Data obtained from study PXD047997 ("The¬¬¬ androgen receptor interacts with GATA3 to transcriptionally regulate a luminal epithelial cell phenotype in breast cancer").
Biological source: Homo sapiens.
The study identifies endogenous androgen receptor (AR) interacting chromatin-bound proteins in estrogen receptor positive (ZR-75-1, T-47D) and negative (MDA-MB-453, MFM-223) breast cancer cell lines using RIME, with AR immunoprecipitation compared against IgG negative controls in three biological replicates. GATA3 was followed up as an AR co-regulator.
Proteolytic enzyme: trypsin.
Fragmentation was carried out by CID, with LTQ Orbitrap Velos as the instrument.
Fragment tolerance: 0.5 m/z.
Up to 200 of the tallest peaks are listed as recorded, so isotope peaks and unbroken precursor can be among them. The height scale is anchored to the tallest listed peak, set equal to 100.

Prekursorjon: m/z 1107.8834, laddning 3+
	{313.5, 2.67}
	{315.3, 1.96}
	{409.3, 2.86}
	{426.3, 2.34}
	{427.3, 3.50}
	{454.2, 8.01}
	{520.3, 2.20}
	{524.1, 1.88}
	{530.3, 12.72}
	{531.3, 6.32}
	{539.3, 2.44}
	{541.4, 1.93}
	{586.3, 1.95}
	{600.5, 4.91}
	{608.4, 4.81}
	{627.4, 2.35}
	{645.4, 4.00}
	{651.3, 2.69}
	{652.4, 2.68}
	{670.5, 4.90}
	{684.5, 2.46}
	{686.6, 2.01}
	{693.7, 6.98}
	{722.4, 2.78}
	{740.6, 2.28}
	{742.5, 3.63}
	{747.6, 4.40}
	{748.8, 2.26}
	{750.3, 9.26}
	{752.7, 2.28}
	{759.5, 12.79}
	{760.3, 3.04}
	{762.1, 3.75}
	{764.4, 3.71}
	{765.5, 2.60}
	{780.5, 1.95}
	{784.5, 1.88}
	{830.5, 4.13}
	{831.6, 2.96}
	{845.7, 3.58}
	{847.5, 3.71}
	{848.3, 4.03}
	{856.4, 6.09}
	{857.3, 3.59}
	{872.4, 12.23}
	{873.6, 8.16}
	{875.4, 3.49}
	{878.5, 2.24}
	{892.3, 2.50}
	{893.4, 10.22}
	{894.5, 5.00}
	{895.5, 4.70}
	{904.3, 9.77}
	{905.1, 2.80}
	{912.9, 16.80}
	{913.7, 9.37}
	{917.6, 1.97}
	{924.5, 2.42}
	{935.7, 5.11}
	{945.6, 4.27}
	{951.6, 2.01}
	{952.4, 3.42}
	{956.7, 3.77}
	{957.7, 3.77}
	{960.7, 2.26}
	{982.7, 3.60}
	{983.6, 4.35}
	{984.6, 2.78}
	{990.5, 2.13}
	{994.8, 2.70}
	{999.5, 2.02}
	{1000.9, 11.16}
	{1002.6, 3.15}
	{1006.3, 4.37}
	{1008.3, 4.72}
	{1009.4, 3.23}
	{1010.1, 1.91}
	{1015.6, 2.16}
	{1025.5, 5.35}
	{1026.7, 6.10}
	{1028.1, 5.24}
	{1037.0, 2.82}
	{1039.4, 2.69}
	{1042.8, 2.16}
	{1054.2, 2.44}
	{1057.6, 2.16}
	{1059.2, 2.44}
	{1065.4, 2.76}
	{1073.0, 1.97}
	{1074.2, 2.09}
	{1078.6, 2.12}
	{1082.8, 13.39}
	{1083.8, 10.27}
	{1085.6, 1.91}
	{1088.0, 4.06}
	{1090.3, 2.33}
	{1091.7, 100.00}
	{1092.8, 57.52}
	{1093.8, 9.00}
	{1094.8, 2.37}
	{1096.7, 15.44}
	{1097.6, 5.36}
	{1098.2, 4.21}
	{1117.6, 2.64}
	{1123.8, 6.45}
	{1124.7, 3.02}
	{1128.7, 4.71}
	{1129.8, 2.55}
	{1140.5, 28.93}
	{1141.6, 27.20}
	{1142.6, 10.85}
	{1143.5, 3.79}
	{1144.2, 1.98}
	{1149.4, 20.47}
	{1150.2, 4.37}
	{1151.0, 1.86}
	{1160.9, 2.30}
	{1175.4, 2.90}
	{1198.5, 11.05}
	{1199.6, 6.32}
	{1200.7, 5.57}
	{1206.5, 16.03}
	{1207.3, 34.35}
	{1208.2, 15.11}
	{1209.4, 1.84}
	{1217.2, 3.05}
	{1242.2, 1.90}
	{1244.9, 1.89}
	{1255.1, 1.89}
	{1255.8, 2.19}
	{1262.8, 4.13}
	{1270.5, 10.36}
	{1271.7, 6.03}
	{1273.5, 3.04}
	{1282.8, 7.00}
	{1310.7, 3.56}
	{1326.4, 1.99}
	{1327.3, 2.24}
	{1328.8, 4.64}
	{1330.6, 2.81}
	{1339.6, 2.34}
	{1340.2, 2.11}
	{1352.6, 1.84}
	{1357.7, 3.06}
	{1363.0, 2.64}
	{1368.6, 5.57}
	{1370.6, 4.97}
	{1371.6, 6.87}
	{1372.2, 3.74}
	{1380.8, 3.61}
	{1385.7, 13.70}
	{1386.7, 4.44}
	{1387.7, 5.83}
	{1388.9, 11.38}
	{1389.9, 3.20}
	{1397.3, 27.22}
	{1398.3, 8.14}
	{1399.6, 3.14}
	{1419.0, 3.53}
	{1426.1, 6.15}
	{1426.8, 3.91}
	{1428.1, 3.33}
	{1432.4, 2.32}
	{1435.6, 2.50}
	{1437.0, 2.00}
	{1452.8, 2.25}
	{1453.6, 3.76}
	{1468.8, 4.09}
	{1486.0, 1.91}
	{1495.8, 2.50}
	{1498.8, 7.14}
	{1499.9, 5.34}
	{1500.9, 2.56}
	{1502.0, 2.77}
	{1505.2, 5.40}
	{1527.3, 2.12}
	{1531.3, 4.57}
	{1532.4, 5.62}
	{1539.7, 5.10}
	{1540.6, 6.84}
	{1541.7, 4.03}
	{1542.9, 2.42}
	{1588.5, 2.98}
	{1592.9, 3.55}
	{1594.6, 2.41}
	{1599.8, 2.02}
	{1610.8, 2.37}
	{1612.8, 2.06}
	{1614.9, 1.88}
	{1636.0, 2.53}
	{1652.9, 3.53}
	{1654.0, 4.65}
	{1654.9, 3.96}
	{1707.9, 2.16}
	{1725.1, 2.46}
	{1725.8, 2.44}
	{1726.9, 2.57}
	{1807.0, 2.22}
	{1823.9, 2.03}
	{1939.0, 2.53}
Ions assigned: no assignments
Hits: unassigned